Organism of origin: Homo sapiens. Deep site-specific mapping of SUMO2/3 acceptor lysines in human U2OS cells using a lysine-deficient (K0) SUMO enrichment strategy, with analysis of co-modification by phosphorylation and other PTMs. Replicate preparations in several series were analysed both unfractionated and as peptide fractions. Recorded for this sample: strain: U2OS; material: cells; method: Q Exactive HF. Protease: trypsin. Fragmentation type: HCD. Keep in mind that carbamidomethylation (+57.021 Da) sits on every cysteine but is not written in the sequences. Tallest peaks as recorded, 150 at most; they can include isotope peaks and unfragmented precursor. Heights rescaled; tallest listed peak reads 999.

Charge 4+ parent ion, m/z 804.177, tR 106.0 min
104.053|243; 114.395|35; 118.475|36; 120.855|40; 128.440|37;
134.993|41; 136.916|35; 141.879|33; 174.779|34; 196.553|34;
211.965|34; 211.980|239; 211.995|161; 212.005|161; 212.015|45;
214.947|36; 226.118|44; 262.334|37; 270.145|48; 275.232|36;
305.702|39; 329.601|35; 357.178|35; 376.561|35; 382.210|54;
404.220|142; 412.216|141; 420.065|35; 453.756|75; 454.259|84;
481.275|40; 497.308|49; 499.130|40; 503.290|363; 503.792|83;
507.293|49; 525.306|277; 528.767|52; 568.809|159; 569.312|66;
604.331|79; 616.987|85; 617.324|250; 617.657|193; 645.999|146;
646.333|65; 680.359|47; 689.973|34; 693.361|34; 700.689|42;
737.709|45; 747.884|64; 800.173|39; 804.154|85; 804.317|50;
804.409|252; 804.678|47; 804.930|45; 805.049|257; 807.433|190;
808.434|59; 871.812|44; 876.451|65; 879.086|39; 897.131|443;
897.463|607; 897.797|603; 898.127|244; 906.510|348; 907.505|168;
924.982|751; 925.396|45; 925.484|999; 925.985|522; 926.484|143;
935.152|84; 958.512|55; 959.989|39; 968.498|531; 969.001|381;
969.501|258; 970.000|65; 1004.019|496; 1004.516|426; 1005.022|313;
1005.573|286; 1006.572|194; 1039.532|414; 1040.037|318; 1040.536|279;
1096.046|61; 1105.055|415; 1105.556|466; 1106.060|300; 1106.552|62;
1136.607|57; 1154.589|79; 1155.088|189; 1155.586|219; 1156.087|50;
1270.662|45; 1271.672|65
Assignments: y5 604.331 | y11 1270.662 | y13 2+ +HS 747.884 | y16 2+ +GSL 876.451 | y17 2+ +P 924.982 | y17 3+ 616.987 | y18 2+ +S 968.498 | y18 3+ 645.999 | y19 2+ +A 1004.019 | y20 2+ +A 1039.532 | y20 3+ 693.361 | y21 2+ +M 1105.055 | y22 2+ +V 1154.589 | y26 3+ 897.131 | y28 3+ +AL 958.512 | b3 +APT 270.145 | b5 +AA 412.216 | b6 +L 525.306 | b9 +PQG 807.433 | b10 +V 906.510 | b11 +V 1005.573 | b12 +M 1136.607 | y18-NH3 2+ 959.989 | y21-H2O 2+ 1096.046 | b6-H2O 507.293 | a6 497.308 | internal PQ 226.118 | internal PQGV 382.210 | internal PQGVV 481.275 | imm(M) 104.053 | y18 3+ iso1 646.333 | b9 iso1 808.434 | y26 3+ iso1 897.463 | y26 3+ iso2 897.797 | y26 3+ iso3 898.127 | y17 2+ iso1 925.484 | y17 2+ iso2 925.985 | y17 2+ iso3 926.484 | y18 2+ iso1 969.001 | y18 2+ iso2 969.501 | y18 2+ iso3 970.000 | y19 2+ iso1 1004.516 | y19 2+ iso2 1005.022 | b11 iso1 1006.572 | y20 2+ iso1 1040.037 | y20 2+ iso2 1040.536 | y21 2+ iso1 1105.556 | y21 2+ iso2 1106.060 | y21 2+ iso3 1106.552 | y22 2+ iso1 1155.088 | y22 2+ iso2 1155.586 | y22 2+ iso3 1156.087 | y11 iso1 1271.672
Possible identities: {"APTAALPQGVVMAASPGSLHSPQQLAEEATRK": "85%", "PATAALPQGVVMAASPGSLHSPQQLAEEATRK": "5%"}
These differ by one swap of neighbours.
Mods: none
Formula: C138H229N41O45S
Backbone bonds with an ion: 15 of 31
Protein match: cAMP-responsive element modulator (CREM, Q03060)
Residues: 257-288
Measured neutral mass: 3212.679 Da
Order not shown by the fragments: A1-T3, P7-G9, G17-L19, H20-S21, P22-E27, E28-K32